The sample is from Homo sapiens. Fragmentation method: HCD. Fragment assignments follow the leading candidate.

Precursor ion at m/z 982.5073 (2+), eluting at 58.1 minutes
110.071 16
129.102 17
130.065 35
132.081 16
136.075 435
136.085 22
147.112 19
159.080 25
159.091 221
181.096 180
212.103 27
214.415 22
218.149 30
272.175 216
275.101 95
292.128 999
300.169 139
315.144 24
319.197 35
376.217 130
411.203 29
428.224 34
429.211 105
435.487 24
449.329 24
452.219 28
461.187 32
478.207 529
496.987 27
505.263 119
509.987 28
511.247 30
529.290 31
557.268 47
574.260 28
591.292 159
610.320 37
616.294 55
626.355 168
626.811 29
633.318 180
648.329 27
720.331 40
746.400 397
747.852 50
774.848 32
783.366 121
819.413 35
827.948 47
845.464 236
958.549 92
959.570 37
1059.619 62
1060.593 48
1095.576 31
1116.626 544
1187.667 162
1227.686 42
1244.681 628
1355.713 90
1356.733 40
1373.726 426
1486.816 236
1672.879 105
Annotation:
* 147.112 = y1 +K
* 218.149 = y2 +A
* 319.197 = y3 +T
* 376.217 = y4 +G
* 505.263 = y5 +E
* 633.318 = y6 +Q
* 746.400 = y7 +L
* 845.464 = y8 +V
* 958.549 = y9 +L
* 1116.626 = y11 +GT
* 1187.667 = y12 +A
* 1244.681 = y13 +G
* 1373.726 = y14 +E
* 1486.816 = y15 +L
* 1672.879 = y16 +W
* 292.128 = b2 +YQ
* 478.207 = b3 +W
* 591.292 = b4 +L
* 720.331 = b5 +E
* 129.102 = y1-H2O
* 616.294 = y6-NH3
* 1355.713 = y14-H2O
* 827.948 = y16-H2O^2
* 275.101 = b2-NH3
* 461.187 = b3-NH3
* 574.260 = b4-NH3
* 272.175 = internal WL-CO
* 300.169 = internal WL
* 315.144 = internal QW
* 411.203 = internal WLE-H2O
* 429.211 = internal WLE
* 557.268 = internal QWLE
* 136.075 = imm Y
* 159.091 = imm W
Match: YQWLEGAGTLVLQEGTAK
Assignment confidence: 99%
Modifications: none
Elemental formula: C89H138N22O28
Precursor mass error: -2.6 ppm
Bond coverage: 15 of 17
Taxon: Homo sapiens